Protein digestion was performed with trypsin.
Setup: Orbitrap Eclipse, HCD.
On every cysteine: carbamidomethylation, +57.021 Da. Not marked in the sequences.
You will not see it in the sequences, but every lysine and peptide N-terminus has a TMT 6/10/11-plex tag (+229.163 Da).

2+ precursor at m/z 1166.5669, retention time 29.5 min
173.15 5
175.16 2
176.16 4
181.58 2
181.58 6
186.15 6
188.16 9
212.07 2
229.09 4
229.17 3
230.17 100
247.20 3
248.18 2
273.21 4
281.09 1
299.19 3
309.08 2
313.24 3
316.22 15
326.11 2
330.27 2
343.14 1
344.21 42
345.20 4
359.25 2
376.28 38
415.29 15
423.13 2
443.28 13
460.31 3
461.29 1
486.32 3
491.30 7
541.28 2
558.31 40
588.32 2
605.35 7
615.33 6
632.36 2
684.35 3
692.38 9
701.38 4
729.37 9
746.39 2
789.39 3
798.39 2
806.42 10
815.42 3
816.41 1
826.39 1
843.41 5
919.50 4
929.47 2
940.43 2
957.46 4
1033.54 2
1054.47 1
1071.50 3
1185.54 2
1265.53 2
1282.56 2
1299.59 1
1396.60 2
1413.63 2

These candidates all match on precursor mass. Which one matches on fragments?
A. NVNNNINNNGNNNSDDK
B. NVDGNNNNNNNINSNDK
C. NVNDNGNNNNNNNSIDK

B, i.e. NVDGNNNNNNNINSNDK. b and y ions matched: 4 for A, 18 for B and 12 for C.

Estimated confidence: near certain
Matched peaks:
m/z 229.09: NN internal
m/z 230.17: cleaved tag
m/z 316.22: a1
m/z 343.14: NNN internal
m/z 344.21: b1
m/z 359.25: y1-NH3
m/z 376.28: y1
m/z 415.29: a2
m/z 443.28: b2
m/z 491.30: y2
m/z 541.28: b3-NH3
m/z 558.31: b3
m/z 588.32: y3-NH3
m/z 605.35: y3
m/z 615.33: b4
m/z 692.38: y4
m/z 701.38: a5
m/z 729.37: b5
m/z 789.39: y5-NH3
m/z 806.42: y5
m/z 815.42: a6
m/z 826.39: b6-NH3
m/z 843.41: b6
m/z 919.50: y6
m/z 940.43: b7-NH3
m/z 957.46: b7
m/z 1033.54: y7
m/z 1054.47: b8-NH3
m/z 1071.50: b8
m/z 1185.54: b9
m/z 1282.56: b10-NH3
m/z 1299.59: b10
m/z 1396.60: b11-NH3
m/z 1413.63: b11